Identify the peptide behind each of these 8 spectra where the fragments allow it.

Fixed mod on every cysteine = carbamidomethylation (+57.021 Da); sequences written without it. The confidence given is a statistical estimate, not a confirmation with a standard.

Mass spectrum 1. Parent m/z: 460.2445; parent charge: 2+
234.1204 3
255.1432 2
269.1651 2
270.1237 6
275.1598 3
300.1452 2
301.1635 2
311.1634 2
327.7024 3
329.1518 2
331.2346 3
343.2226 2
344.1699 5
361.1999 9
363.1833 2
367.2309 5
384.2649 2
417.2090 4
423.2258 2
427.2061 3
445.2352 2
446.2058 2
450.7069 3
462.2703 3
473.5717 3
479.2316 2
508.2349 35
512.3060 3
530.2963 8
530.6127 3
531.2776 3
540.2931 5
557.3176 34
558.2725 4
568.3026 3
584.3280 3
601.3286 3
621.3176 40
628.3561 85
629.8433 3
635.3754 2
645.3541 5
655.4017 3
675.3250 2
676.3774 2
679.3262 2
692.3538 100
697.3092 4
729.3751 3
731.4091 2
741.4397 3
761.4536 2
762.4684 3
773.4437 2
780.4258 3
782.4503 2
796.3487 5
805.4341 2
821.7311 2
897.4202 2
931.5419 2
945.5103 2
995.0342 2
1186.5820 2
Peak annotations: y4(2+) at 311.1634; y2-NH3 at 344.1699; y2 at 361.1999; y7-NH3(2+) at 423.2258; y3 at 508.2349; y4-CH4SO at 557.3176; y4 at 621.3176; y5-CH4SO at 628.3561; y5-NH3 at 675.3250; y5 at 692.3538; y6-CH4SO at 741.4397; y6 at 805.4341
ID: GGIALM[Oxidation]WR
Posterior probability: 99%
Other candidates: n/a
From protein: 6-phosphogluconate dehydrogenase, decarboxylating (Pgd, Q9DCD0)

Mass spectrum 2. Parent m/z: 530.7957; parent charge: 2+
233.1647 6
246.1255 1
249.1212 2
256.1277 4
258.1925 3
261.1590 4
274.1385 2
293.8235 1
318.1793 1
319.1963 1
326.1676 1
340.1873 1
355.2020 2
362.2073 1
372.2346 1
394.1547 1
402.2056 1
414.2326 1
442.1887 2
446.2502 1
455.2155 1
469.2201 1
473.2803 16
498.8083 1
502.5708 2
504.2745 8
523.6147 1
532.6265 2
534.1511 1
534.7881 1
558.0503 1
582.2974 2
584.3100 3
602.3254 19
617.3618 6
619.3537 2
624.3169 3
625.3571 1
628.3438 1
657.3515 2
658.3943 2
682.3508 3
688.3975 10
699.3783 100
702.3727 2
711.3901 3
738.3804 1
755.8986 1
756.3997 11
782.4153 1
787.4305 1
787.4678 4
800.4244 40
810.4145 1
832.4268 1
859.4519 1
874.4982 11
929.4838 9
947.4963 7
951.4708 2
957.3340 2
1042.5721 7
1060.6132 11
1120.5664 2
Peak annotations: -
ID: no confident match

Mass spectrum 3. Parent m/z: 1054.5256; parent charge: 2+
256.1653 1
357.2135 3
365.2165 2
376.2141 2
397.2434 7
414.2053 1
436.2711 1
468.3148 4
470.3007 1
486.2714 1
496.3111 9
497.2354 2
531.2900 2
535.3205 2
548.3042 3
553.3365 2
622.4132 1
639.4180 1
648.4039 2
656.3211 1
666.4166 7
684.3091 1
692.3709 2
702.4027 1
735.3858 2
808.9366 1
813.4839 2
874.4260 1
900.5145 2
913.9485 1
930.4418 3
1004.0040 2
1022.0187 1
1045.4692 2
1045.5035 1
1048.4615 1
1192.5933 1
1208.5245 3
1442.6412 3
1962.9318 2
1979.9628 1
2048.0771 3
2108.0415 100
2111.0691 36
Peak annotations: a3 at 256.1653; b4 at 397.2434; a5 at 468.3148; b5 at 496.3111; b6-H2O at 535.3205; b6 at 553.3365; b7-H2O at 648.4039; y5-H2O at 656.3211; b7 at 666.4166; b8 at 813.4839; b9 at 900.5145; y8 at 930.4418; y9 at 1045.4692; y10 at 1208.5245; y12 at 1442.6412; precursor at 2108.0415
ID: PVSIVGIFSYDGAQDQFHK
Posterior probability: 90%
Other candidates: n/a
From protein: Selenocysteine insertion sequence-binding protein 2 (Secisbp2, Q3U1C4)

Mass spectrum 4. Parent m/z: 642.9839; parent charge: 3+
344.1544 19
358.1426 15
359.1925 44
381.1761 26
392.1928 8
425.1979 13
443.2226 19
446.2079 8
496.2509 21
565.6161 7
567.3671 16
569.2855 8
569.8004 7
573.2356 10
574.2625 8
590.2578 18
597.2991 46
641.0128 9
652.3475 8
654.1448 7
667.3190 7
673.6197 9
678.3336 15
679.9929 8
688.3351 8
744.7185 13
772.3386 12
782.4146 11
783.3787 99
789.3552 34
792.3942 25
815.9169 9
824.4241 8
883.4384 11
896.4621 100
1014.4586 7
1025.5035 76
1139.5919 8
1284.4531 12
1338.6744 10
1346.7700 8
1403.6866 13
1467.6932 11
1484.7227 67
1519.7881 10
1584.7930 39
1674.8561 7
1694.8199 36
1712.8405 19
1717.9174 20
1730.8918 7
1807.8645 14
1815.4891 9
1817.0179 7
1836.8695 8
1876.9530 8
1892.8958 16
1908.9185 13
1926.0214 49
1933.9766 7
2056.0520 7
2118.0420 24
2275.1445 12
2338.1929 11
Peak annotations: b3 at 344.1544; y3 at 359.1925; y6(2+) at 392.1928; b4 at 443.2226; internal-QVM[Oxidation]A at 446.2079; y4 at 496.2509; y9(2+) at 569.8004; b5-NH3 at 573.2356; b5 at 590.2578; y5 at 597.2991; y6 at 783.3787; b7 at 789.3552; y13(2+) at 792.3942; y7 at 896.4621; b9-NH3 at 1014.4586; y8 at 1025.5035; y12-NH3 at 1467.6932; y12 at 1484.7227; y13-CH4SO at 1519.7881; y14-NH3 at 1694.8199; y15-H2O at 1807.8645
ID: TNQVM[Oxidation]AQIELWTHPDK
Posterior probability: 99%
Other candidates: n/a

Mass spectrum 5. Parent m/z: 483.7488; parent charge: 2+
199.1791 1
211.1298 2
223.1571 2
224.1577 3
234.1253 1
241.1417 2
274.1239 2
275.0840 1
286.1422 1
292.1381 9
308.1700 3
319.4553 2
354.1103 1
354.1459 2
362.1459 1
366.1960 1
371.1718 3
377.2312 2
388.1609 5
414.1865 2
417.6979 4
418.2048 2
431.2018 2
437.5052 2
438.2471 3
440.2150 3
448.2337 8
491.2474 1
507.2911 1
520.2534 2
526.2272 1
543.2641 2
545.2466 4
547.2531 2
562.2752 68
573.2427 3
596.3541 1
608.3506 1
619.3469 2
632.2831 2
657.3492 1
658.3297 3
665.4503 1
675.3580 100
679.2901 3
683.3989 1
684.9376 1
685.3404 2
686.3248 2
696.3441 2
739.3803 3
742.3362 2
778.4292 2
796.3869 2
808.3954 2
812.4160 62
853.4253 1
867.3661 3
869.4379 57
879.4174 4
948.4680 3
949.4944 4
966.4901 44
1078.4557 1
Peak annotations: b3 at 292.1381; internal-GHI at 308.1700; internal-INC at 388.1609; y3-NH3 at 431.2018; y3 at 448.2337; y4-NH3 at 545.2466; y4 at 562.2752; y5-NH3 at 658.3297; y5 at 675.3580; b6 at 679.2901; y6 at 812.4160; y7 at 869.4379; precursor at 966.4901
ID: PGHINCIR
Posterior probability: 99%
Other candidates: n/a
From protein: DNA-directed RNA polymerase II subunit RPB1 (Polr2a, P08775)

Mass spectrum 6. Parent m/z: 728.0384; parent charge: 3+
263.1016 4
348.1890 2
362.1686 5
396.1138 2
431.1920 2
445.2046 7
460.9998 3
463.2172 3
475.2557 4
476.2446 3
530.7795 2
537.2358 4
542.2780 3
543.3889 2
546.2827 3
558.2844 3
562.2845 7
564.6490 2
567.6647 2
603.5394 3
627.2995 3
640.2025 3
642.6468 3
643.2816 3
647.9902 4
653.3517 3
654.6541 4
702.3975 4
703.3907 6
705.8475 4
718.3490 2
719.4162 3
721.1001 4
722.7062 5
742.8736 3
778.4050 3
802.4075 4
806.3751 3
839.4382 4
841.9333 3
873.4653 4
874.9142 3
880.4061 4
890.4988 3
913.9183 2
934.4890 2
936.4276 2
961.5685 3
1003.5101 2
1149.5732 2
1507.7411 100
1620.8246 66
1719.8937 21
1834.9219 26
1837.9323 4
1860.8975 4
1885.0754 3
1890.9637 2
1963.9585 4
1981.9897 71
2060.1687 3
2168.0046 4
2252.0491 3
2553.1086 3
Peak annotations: internal-FD at 263.1016; b3 at 348.1890; internal-FDV at 362.1686; b4-H2O at 445.2046; b4 at 463.2172; internal-IFDV at 475.2557; b5 at 562.2845; y11(2+) at 705.8475; y13-NH3(2+) at 802.4075; y7 at 839.4382; y9 at 1149.5732; y12 at 1507.7411; y13 at 1620.8246; y14 at 1719.8937; y15 at 1834.9219; y16 at 1981.9897
ID: SIFDVLPNFFYHSNQVVR
Posterior probability: 99%
Other candidates: n/a
From protein: Acetyl-CoA carboxylase 1 (Acaca, Q5SWU9)

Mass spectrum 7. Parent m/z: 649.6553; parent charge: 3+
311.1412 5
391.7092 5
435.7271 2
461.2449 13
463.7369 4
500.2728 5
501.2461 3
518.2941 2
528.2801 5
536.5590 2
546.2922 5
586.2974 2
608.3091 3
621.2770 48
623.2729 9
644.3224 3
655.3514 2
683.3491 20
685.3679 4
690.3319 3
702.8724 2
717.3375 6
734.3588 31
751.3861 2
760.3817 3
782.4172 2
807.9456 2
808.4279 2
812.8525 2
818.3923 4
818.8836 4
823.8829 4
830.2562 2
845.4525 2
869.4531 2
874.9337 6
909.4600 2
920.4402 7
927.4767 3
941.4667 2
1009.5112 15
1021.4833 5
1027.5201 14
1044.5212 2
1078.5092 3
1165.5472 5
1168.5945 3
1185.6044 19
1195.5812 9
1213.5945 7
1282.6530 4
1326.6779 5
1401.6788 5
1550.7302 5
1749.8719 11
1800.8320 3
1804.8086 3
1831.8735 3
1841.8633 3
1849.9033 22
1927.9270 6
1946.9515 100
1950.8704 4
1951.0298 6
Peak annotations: y5(2+) at 311.1412; b7(2+) at 391.7092; y4 at 461.2449; b9(2+) at 463.7369; a5 at 518.2941; b5-H2O at 528.2801; b5 at 546.2922; y5 at 621.2770; a6 at 655.3514; b6 at 683.3491; y6-NH3 at 717.3375; y6 at 734.3588; b7 at 782.4172; y14(2+) at 818.3923; b8 at 869.4531; y15(2+) at 874.9337; y7 at 920.4402; b10-H2O at 1009.5112; y8 at 1021.4833; b10 at 1027.5201; y9 at 1078.5092; y10 at 1165.5472; a11 at 1185.6044; b11-H2O at 1195.5812; b11 at 1213.5945; b12 at 1326.6779; y12 at 1401.6788; y16-H2O at 1831.8735; y16 at 1849.9033; precursor at 1946.9515
ID: PTLSFHVSGTWLCGTQR
Posterior probability: 99%
Other candidates: n/a
From protein: CST complex subunit CTC1 (Ctc1, Q5SUQ9)

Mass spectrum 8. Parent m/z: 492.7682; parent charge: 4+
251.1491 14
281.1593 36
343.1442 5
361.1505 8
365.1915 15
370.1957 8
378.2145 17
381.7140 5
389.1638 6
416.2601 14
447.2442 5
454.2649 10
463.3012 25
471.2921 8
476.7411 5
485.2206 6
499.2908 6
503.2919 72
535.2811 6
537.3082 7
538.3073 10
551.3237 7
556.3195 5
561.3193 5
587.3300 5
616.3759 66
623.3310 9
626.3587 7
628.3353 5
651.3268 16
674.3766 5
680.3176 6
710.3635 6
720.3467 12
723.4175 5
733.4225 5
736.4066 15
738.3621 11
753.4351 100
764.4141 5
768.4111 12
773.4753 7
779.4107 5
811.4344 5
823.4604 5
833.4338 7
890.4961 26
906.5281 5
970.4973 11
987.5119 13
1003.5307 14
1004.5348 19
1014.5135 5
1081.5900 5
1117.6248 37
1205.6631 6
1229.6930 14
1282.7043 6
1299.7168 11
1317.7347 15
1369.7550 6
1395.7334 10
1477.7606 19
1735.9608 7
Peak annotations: -
ID: no peptide assigned

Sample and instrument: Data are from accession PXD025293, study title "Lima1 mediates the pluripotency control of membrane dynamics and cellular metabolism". The sample under study is from Mus musculus. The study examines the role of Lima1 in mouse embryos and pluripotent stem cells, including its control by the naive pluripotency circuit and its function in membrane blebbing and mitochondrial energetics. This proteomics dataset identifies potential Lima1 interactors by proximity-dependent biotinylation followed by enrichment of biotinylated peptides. Digestion protease: trypsin. Analysis was carried out on timsTOF Pro. Fragment m/z values are singly charged equivalents where a charge could be assigned, and as recorded otherwise.